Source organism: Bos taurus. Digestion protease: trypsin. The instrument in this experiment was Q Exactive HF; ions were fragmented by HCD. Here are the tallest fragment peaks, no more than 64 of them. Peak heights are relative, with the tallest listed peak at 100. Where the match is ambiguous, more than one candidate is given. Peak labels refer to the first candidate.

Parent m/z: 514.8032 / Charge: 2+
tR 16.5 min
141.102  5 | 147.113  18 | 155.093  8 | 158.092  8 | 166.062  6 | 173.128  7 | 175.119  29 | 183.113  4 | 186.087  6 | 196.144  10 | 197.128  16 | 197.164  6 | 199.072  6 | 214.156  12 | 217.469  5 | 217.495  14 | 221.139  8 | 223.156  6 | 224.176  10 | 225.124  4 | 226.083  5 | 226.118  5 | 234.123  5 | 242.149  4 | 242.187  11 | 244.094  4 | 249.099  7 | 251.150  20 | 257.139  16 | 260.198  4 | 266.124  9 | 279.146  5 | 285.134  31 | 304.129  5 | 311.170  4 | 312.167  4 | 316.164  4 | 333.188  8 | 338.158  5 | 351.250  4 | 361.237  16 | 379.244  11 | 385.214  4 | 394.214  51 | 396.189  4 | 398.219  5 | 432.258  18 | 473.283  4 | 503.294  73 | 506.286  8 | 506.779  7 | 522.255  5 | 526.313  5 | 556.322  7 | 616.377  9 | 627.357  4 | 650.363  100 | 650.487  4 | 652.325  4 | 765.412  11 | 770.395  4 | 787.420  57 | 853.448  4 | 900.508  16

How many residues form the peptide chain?
The peptide is 9 residues long.

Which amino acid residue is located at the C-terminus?
The residue is arginine (R).

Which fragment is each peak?
158.092: y1-NH3+, 175.119: y1+, 223.156: int. LH-CO, 224.176: b2-H2O+, 242.149: int. AVA, 242.187: b2+, 251.150: int. LH, 257.139: int. HF-CO, 285.134: int. HF, 316.164: y3-NH3+, 333.188: y3+, 351.250: a3+, 361.237: b3-H2O+, 379.244: b3+, 394.214: y7++, 398.219: int. LHF, 432.258: y4+, 503.294: y5+, 506.286: prec-NH3++, 526.313: b4+, 650.363: y6+, 770.395: y7-NH3+, 787.420: y7+, 900.508: y8+

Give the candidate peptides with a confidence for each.
1) KLHFAVASR 99%

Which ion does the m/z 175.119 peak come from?
m/z: 175.119 | Ion: y1+ | Description: the last residue (R), charge 1+